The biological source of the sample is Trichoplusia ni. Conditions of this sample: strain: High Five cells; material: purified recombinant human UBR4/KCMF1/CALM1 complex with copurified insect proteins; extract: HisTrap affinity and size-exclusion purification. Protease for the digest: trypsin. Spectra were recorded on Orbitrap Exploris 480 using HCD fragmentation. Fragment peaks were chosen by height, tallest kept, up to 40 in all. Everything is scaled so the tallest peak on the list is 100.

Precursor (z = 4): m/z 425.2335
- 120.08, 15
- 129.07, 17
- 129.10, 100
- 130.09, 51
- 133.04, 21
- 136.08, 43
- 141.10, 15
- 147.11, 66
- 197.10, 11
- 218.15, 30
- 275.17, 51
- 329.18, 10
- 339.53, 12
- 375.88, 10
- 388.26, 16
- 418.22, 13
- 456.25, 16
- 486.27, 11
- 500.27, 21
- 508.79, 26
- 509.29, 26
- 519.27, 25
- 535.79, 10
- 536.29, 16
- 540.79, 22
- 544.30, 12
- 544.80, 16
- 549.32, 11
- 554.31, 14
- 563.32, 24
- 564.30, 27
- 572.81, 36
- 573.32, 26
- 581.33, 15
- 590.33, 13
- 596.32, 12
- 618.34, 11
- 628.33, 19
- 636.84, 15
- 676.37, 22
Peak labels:
ion	m/z
y(1) +K	147.11
y(2) +A	218.15
y(9)(2+)	540.79
y(10)(2+) +V	590.33
b(3) +(cam)-GRF	418.22
b(4) +T	519.27
b(5) +V	618.34
b(7)(2+) +HR	456.25
b(9)(2+) +IT	563.32
b(9)(3+)	375.88
b(11)(2+) +PE	676.37
y(1)-H2O	129.10
y(1)-NH3	130.09
y(3)-H2O	329.18
y(10)-H2O(2+)	581.33
b(9)-H2O(2+)	554.31
immonium F	120.08
Candidate peptides:
  (cam)-GRFTVHRITPEEAK (confidence 45%)